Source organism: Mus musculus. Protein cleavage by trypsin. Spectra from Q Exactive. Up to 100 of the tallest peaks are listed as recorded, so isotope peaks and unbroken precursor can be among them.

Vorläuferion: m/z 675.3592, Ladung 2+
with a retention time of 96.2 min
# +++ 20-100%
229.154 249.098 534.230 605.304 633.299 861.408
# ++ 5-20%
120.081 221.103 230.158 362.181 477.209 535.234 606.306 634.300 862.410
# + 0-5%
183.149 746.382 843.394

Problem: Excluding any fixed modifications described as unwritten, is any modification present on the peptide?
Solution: Yes, this peptide carries cyclisation to pyroglutamate on the N-terminus.

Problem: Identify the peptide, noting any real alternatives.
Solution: {"(pyro)-QHLDGVLDFLPL": "99%"}

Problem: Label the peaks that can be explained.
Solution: 120.081 is imm F, 221.103 is a2, 229.154 is y2, 230.158 is y2 isotope, 249.098 is b2, 362.181 is b3, 477.209 is b4, 534.230 is b5, 535.234 is b5 isotope, 605.304 is a6, 606.306 is a6 isotope, 633.299 is b6, 634.300 is b6 isotope, 746.382 is b7, 843.394 is b8-H2O, 861.408 is b8, 862.410 is b8 isotope

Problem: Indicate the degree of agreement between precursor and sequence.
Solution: +0.8 ppm, based on a calculated m/z of 675.3586.